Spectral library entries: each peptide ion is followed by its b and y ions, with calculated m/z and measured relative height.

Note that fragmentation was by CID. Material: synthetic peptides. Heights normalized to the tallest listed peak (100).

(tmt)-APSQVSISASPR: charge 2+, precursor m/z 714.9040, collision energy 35
    272.172 / 3.00 "y2"
    301.207 / 35.01 "b1"
    359.204 / 2.00 "y3"
    430.241 / 2.00 "y4"
    485.292 / 2.00 "b3"
    517.273 / 7.00 "y5"
    564.804 / 4.00 "y11 2+"
    613.351 / 10.00 "b4"
    630.357 / 4.00 "y6"
    717.389 / 1.00 "y7"
    799.451 / 6.00 "b6"
    816.457 / 6.00 "y8"
    912.535 / 6.00 "b7"
    944.516 / 3.00 "y9"
    999.567 / 4.00 "b8"
    1031.548 / 4.00 "y10"
    1070.604 / 6.00 "b9"
    1128.601 / 100.00 "y11"
    1157.636 / 12.00 "b10"
    1254.689 / 2.00 "b11"

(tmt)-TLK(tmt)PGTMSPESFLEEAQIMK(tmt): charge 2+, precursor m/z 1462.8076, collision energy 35
    444.302 / 4.00 "b2"
    507.316 / 12.00 "y2"
    620.400 / 13.00 "y3"
    748.459 / 13.00 "y4"
    750.928 / 2.00 "b10 2+"
    794.444 / 4.00 "b11 2+"
    801.560 / 100.00 "b3"
    819.496 / 18.99 "y5"
    867.979 / 6.00 "b12 2+"
    924.521 / 6.00 "b13 2+"
    948.539 / 15.00 "y6"
    955.634 / 4.00 "b5"
    985.494 / 1.00 "y15 2+"
    989.042 / 8.00 "b14 2+"
    1053.563 / 10.00 "b15 2+"
    1056.682 / 13.00 "b6"
    1077.581 / 13.00 "y7"
    1089.082 / 14.00 "b16 2+"
    1153.111 / 33.01 "b17 2+"
    1187.722 / 18.99 "b7"
    1190.665 / 11.00 "y8"
    1209.653 / 9.00 "b18 2+"
    1241.160 / 23.00 "y18 2+"
    1274.754 / 22.00 "b8"
    1297.702 / 14.00 "y19 2+"
    1337.734 / 7.00 "y9"
    1371.807 / 1.00 "b9"
    1424.766 / 27.00 "y10"
    1500.850 / 12.00 "b10"
    1553.808 / 2.00 "y11"
    1587.882 / 5.00 "b11"
    1650.861 / 29.00 "y12"
    1734.950 / 6.00 "b12"
    1737.893 / 18.99 "y13"
    1848.034 / 6.00 "b13"
    1868.934 / 7.00 "y14"
    1969.981 / 5.00 "y15"
    1977.077 / 9.00 "b14"

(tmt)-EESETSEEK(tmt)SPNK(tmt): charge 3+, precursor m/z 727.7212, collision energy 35
    245.663 / 2.00 "y2 2+"
    337.705 / 2.00 "y4 2+"
    359.213 / 26.00 "b1"
    376.276 / 22.00 "y1"
    488.255 / 26.00 "b2"
    490.319 / 10.00 "y2"
    516.334 / 58.01 "y5 2+"
    575.287 / 14.00 "b3"
    580.856 / 39.99 "y6 2+"
    587.371 / 66.02 "y3"
    645.377 / 20.00 "y7 2+"
    674.403 / 89.99 "y4"
    688.893 / 34.01 "y8 2+"
    704.330 / 100.00 "b4"
    739.417 / 28.00 "y9 2+"
    754.380 / 32.01 "b9 2+"
    797.896 / 62.01 "b10 2+"
    803.938 / 10.00 "y10 2+"
    805.378 / 10.00 "b5"
    846.422 / 14.00 "b11 2+"
    847.454 / 43.99 "y11 2+"
    892.410 / 8.00 "b6"
    903.444 / 41.99 "b12 2+"
    911.975 / 24.00 "y12 2+"
    1021.452 / 28.00 "b7"
    1031.661 / 6.00 "y5"
    1150.495 / 26.00 "b8"

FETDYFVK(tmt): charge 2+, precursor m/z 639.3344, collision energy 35
    277.118 / 13.00 "b2"
    376.276 / 100.00 "y1"
    378.166 / 6.00 "b3"
    393.242 / 2.00 "y4 2+"
    475.344 / 100.00 "y2"
    493.193 / 16.00 "b4"
    501.279 / 13.00 "y6 2+"
    565.800 / 2.00 "y7 2+"
    622.413 / 99.02 "y3"
    656.256 / 30.00 "b5"
    785.476 / 42.99 "y4"
    803.325 / 43.99 "b6"
    900.503 / 15.00 "y5"
    902.393 / 48.00 "b7"
    1001.551 / 27.00 "y6"

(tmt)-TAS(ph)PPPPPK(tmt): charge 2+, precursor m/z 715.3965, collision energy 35
    473.328 / 1.00 "y2"
    569.253 / 1.00 "b3"
    570.381 / 1.00 "y3"
    666.306 / 100.00 "b4"
    667.434 / 13.00 "y4"
    764.487 / 2.00 "y5"
    860.412 / 1.00 "b6"
    861.540 / 26.00 "y6"

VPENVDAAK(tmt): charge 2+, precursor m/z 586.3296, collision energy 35
    197.128 / 2.00 "b2"
    317.192 / 1.00 "y4 2+"
    326.171 / 9.00 "b3"
    376.276 / 52.98 "y1"
    423.748 / 3.00 "y6 2+"
    440.214 / 22.00 "b4"
    447.313 / 47.00 "y2"
    488.269 / 8.00 "y7 2+"
    518.350 / 39.99 "y3"
    536.795 / 98.00 "y8 2+"
    539.282 / 42.99 "b5"
    633.377 / 100.00 "y4"
    654.309 / 21.00 "b6"
    725.346 / 10.00 "b7"
    732.445 / 20.00 "y5"
    796.384 / 9.00 "b8"
    846.488 / 21.00 "y6"
    975.531 / 10.00 "y7"
    1072.584 / 2.00 "y8"

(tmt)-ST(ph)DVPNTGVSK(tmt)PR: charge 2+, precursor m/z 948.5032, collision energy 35
    272.172 / 2.00 "y2"
    317.202 / 3.00 "b1"
    436.779 / 2.00 "y6 2+"
    487.303 / 1.00 "y7 2+"
    498.216 / 14.00 "b2"
    544.325 / 2.00 "y8 2+"
    592.851 / 7.00 "y9 2+"
    613.243 / 64.99 "b3"
    629.430 / 7.00 "y3"
    642.385 / 21.00 "y10 2+"
    699.899 / 6.00 "y11 2+"
    712.312 / 58.98 "b4"
    716.462 / 13.00 "y4"
    809.364 / 1.00 "b5"
    812.921 / 6.00 "b11 2+"
    815.530 / 3.00 "y5"
    861.447 / 2.00 "b12 2+"
    872.552 / 12.00 "y6"
    923.407 / 4.00 "b6"
    973.599 / 6.00 "y7"
    1087.642 / 3.00 "y8"
    1180.545 / 6.00 "b9"
    1184.695 / 100.00 "y9"
    1267.577 / 7.00 "b10"
    1283.763 / 73.00 "y10"
    1398.790 / 34.01 "y11"
    1579.804 / 2.00 "y12"
    1624.835 / 7.00 "b11"